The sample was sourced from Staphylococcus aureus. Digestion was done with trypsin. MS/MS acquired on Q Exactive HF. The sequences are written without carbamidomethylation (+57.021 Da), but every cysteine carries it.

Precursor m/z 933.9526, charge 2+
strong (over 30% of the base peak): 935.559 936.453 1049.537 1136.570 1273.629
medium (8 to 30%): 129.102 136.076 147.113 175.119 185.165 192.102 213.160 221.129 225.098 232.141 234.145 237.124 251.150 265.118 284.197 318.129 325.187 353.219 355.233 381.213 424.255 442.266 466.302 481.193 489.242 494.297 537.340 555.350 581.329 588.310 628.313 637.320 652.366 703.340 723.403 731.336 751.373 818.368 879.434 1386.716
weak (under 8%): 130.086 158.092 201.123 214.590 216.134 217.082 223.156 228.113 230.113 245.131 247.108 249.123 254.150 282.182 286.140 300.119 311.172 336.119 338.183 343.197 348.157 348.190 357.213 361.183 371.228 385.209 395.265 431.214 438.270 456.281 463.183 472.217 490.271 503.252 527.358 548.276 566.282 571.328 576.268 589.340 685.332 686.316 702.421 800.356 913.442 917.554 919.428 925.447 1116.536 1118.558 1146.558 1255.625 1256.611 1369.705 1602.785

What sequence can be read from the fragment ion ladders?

With m/z 933.9526 and charge 2+, the precursor has a neutral mass of 1865.891 Da.

For the y series, read from the C-terminus and start from water plus a proton (19.018):
y1 175.119: +156.101 = R
y2 232.141: +57.022 = G
y3 361.183: +129.042 = E
y4 489.242: +128.059 = Q
y5 588.310: +99.068 = V
y6 751.373: +163.063 = Y
y7 879.434: +128.061 = Q
y8 936.453: +57.019 = G
y9 1049.537: +113.084 = L/I
y10 1136.570: +87.033 = S
y11 1273.629: +137.059 = H
y12 1386.716: +113.087 = L/I
y14 1602.785: +216.069 = a gap consistent with D + T, or E + S
Mass difference, last y ion to MH+: 264.11 = a gap consistent with T + Y

We read the b series from the N-terminus, starting from a proton (1.007):
b2 265.118: +264.111 = a gap consistent with T + Y
b4 481.193: +216.075 = a gap consistent with D + T, or E + S
b6 731.336: +250.143 = a gap consistent with H + L/I
b7 818.368: +87.032 = S
b(n) 1116.536: +298.168 = an unread stretch

Putting the steps together: [gap 264.111][gap 216.075]LHSLGQYVQEGR. This is not a full sequence. Mass does not tell L from I, so L stands for either.

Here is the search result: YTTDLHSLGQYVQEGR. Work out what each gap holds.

264.111: YT, 264.111 by calculation
216.075: TD, 216.075 by calculation
The peptide's calculated mass is 1865.891 Da.

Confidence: confident
Interpreted peaks: 175.119 -> y1+, 232.141 -> y2+, 361.183 -> y3+, 489.242 -> y4+, 588.310 -> y5+, 751.373 -> y6+, 879.434 -> y7+, 936.453 -> y8+, 1049.537 -> y9+, 1136.570 -> y10+, 1273.629 -> y11+, 637.320 -> y11++, 1386.716 -> y12+, 1602.785 -> y14+, 265.118 -> b2+, 481.193 -> b4+, 731.336 -> b6+, 818.368 -> b7+, 1116.536 -> b10+, 158.092 -> y1-NH3+, 472.217 -> y4-NH3+, 919.428 -> y8-NH3+, 1118.558 -> y10-H2O+, 1255.625 -> y11-H2O+, 1256.611 -> y11-NH3+, 628.313 -> y11-H2O++, 247.108 -> b2-H2O+, 348.157 -> b3-H2O+, 463.183 -> b4-H2O+, 576.268 -> b5-H2O+, 800.356 -> b7-H2O+, 913.442 -> b8-H2O+, 237.124 -> a2+, 703.340 -> a6+, 925.447 -> precursor-NH3++, 201.123 -> int SL, 217.082 -> int TD, 223.156 -> int LH-CO, 225.098 -> int HS, 251.150 -> int LH, 300.119 -> int TTD-H2O, 318.129 -> int TTD, 338.183 -> int LHS, 431.214 -> int TTDL, 136.076 -> Y immonium